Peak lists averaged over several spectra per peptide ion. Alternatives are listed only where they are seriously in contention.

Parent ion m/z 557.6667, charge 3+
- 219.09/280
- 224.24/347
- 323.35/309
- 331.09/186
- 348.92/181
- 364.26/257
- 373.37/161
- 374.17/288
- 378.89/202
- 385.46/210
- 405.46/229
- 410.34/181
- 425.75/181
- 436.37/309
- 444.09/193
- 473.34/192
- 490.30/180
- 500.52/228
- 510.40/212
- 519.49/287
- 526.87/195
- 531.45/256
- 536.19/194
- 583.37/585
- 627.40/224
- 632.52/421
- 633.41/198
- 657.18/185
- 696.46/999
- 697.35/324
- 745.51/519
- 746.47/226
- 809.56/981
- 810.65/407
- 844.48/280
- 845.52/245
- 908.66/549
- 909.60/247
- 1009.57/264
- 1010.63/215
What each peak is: y4 at 436.37, y5 at 583.37, y6 at 696.46, y6++ at 348.92, y7 at 809.56, y7++ at 405.46, y8 at 908.66, y9 at 1009.57, b2 at 219.09, b7-H2O++ at 373.37, b8-H2O at 844.48, y6 isotope at 697.35, y7 isotope at 810.65, y8 isotope at 909.60, y9 isotope at 1010.63
Assignment: AFTTQLTVLLM[Oxidation]L[Label:13C(6)]VAK - confident
Modified residues: oxidation on M11 and a heavy SILAC label on L12
Chemical formula: C71[13C]6H133N17O21S
Calculated monoisotopic mass: 1669.9784 Da
Cleavages seen: 7 of 14
Source protein: Glutamine--fructose-6-phosphate aminotransferase [isomerizing] (glmS, P17169)

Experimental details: Sample source (organism): Escherichia coli. The technique used to fragment the peptides was HCD. Expect fragment mass errors of up to 0.5 m/z.